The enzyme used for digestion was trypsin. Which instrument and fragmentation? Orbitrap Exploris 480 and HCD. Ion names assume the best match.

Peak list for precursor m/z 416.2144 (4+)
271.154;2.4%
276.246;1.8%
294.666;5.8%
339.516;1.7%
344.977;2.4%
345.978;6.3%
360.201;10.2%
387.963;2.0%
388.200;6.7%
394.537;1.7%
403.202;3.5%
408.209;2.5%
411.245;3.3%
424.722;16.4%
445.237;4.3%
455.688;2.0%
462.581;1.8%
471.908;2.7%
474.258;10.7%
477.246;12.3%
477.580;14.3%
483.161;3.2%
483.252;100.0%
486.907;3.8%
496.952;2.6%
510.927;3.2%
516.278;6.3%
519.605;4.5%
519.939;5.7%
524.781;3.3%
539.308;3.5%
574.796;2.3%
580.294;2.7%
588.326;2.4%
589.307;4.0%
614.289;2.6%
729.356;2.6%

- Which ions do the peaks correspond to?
  360.201 [y5++], 424.722 [y6++], 474.258 [y7++], 524.781 [y8++], 589.307 [y9++], 445.237 [y10+++], 483.252 [y11+++], 516.278 [y12+++], 614.289 [b5], 411.245 [y3-NH3], 539.308 [y4-NH3], 580.294 [y9-H2O++]

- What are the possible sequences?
  DVNRETVEYQRPR (very high)

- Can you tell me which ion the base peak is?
  That's y11+++ at m/z 483.252, in other words the last 11 residues (NRETVEYQRPR), charge 3+.

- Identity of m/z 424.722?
  The peak at m/z 424.722 is y6++: the last 6 residues (EYQRPR), charge 2+.

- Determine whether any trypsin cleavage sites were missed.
  1 (after R4).

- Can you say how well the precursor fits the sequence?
  Theory gives m/z 416.2143; the error is then +0.2 ppm.